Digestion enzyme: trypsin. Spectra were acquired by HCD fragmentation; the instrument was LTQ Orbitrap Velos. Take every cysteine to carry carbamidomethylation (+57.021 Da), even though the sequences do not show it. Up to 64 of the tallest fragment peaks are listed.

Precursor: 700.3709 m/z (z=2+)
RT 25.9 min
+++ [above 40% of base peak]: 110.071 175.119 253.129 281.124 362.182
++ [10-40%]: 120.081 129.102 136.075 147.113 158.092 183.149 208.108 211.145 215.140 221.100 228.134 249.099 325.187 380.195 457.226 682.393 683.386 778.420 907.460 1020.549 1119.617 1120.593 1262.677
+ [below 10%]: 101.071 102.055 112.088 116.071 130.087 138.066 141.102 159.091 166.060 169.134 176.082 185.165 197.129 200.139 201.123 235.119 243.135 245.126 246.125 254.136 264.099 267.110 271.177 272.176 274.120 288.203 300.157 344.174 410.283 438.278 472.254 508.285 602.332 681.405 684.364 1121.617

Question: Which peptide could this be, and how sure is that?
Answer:
- HE(me)VLEGNVGYLR (90%)

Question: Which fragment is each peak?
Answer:
imm. H 110.07
b2 281.12
y1 175.12
a2 253.13
b3-H2O 362.18
y10 1119.62
y9 1020.55
y7 778.42
y8 907.46
b3 380.20
y11 1262.68
internal E(me)V-CO 215.14
imm. Y 136.08
y1-NH3 158.09
internal E(me)V 243.14
y4 508.29
y2 288.20
imm. R-NH3 112.09
y2-NH3 271.18
internal LEG 300.16
imm. E 102.06

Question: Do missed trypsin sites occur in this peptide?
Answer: Count: 0.

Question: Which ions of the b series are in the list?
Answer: b2 and b3.

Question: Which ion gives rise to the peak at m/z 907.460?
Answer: The ion observed at m/z 907.460 is y8. It represents the last 8 residues (EGNVGYLR), charge 1+.